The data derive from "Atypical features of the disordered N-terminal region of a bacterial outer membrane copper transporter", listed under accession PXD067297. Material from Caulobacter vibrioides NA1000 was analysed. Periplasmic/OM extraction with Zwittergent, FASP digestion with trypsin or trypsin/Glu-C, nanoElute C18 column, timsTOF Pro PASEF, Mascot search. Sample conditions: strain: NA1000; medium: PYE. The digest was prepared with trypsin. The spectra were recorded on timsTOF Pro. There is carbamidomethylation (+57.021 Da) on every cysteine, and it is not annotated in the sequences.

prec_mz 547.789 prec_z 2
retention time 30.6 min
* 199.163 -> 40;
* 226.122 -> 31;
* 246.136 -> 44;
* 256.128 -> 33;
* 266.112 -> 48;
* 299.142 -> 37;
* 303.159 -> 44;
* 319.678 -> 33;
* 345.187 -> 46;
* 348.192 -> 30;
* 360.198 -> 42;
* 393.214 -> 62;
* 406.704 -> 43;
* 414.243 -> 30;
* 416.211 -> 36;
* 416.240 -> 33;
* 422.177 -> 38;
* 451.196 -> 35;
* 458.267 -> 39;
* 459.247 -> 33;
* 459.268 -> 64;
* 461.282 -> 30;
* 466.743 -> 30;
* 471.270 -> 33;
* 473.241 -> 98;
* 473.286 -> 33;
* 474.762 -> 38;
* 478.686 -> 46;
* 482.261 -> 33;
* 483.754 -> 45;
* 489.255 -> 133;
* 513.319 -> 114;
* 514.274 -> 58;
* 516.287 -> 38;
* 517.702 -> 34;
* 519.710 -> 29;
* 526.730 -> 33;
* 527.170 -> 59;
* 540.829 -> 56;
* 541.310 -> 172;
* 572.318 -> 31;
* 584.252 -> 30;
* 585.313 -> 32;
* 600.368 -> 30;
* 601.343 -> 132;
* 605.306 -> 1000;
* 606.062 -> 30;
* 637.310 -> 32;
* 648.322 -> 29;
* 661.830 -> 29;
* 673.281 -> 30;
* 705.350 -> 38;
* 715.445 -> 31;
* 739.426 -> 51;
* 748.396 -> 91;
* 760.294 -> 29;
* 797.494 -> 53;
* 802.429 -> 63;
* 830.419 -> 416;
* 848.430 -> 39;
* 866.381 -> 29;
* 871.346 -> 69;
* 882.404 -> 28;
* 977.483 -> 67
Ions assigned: {"y3": 393.214, "y5": 637.310, "b3": 345.187, "b4": 458.267, "b5": 605.306, "b5++": 303.159, "b7": 830.419, "b8": 977.483, "b8++": 489.255, "y4-NH3": 473.241, "b5-CH4SO": 541.310, "b7-H2O++": 406.704, "a7": 802.429}
Match: RSTIM(+15.99)PQFV
Certainty: 95%
Other candidates: none
Mods: oxidation on M5
Elemental formula: C48H79N13O14S
Explained intensity: 51%
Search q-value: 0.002
Species: Caulobacter vibrioides
Peptide ends: one end was not made by the enzyme
Residues whose order the peaks leave open: R1-T3